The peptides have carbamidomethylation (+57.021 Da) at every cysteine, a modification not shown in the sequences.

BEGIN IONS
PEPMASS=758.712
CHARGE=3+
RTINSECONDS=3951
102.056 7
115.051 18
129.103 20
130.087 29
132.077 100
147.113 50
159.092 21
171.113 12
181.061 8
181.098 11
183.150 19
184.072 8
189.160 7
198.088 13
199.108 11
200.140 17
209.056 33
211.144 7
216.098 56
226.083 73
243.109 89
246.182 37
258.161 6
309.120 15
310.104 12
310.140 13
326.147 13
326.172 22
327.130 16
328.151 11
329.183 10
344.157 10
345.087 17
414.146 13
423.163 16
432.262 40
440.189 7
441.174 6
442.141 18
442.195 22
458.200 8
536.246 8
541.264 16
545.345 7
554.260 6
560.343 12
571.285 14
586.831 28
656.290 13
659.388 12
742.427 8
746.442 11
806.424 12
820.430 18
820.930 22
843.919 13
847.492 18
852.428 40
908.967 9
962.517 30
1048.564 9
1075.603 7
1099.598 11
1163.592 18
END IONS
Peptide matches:
- NQTNLPTENVDK[GG]M[Oxidation]NLWVK (very strong, 99%)
Modifications: a diglycine remnant of ubiquitin on K12 and oxidation on M13
Calculated mass: 2273.1110 Da
Matched intensity: 66%
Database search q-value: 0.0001
Observed mass: 2273.114 Da
Order taken from the database: N1-Q2, P6-V10
Assigned peaks: y1 = 147.113 | y2 = 246.182 | y3 = 432.262 | y4 = 545.345 | y5 = 659.388 | y6 = 806.424 | y7 = 1048.564 | y8 = 1163.592 | y13^2 = 852.428 | y14^2 = 908.967 | b2 = 243.109 | b3 = 344.157 | b4 = 458.200 | b5 = 571.285 | y1-H2O = 129.103 | y1-NH3 = 130.087 | y6-CH4SO = 742.427 | y8-CH4SO = 1099.598 | y13-CH4SO^2 = 820.430 | y13-NH3^2 = 843.919 | b2-NH3 = 226.083 | b3-H2O = 326.147 | b3-NH3 = 327.130 | b4-H2O = 440.189 | b4-NH3 = 441.174 | b5-NH3 = 554.260 | PT-CO internal = 171.113 | PT-H2O internal = 181.098 | LP-CO internal = 183.150 | TN-H2O internal = 198.088 | PT internal = 199.108 | LP internal = 211.144 | TN internal = 216.098 | PTE-H2O internal = 310.140 | PTE internal = 328.151 | TNL internal = 329.183 | PTEN internal = 442.195 | PTENV internal = 541.264 | PTENVD internal = 656.290 | immonium E = 102.056 | immonium W = 159.092 | y13-CH4SO^2+i = 820.930

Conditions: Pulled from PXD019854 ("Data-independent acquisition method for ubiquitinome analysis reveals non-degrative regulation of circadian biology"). Sample species: Homo sapiens. Digestion enzyme: trypsin. Acquired on Q Exactive with HCD.